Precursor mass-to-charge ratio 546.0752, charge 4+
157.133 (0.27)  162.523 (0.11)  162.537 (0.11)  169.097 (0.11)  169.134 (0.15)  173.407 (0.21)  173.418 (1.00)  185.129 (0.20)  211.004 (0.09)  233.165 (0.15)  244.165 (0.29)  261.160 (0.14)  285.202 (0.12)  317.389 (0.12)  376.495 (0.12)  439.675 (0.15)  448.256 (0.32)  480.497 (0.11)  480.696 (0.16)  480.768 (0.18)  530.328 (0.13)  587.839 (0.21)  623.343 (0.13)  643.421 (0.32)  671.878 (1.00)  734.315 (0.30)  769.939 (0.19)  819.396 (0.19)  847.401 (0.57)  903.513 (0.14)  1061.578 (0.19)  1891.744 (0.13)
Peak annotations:
| m/z | ion |
|---|---|
| 157.133 | a2 |
| 185.129 | b2 |
| 448.256 | y12 3+ |
| 587.839 | y10 2+ |
| 643.421 | b6 |
| 671.878 | y12 2+ |
| 769.939 | y14 2+ |
| 903.513 | y7 |
| 1061.578 | y9 |
Top hit: ALVLFVPVPALSAYHKVQTK, high
Monoisotopic mass: 2180.2721 Da
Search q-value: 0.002
Protein: Small ribosomal subunit protein eS7B (RPS7B, P48164)
Location: 57-76
Taxon: Saccharomyces cerevisiae

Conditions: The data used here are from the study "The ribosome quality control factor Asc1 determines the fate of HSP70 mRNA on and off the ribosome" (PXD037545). Origin (species): Saccharomyces cerevisiae. The study asks how the ribosome quality control factor Asc1 controls the fate of HSP70 mRNA, and which proteins interact with Asc1. FLAG-tagged Asc1 was immunoprecipitated from yeast grown under heat shock or basal conditions and the co-purifying proteins were identified by LC-MS/MS. Only one heat-shock immunoprecipitation run is in this dataset. Sample details: strain: BY4741; material: cell lysate; genotype: Asc1-3xFLAG tagged; treatment: heat shock 42°C; time: 1 h; medium: YPD; extract: anti-FLAG immunoprecipitation. The protease here was trypsin. Spectrometer: Orbitrap Fusion.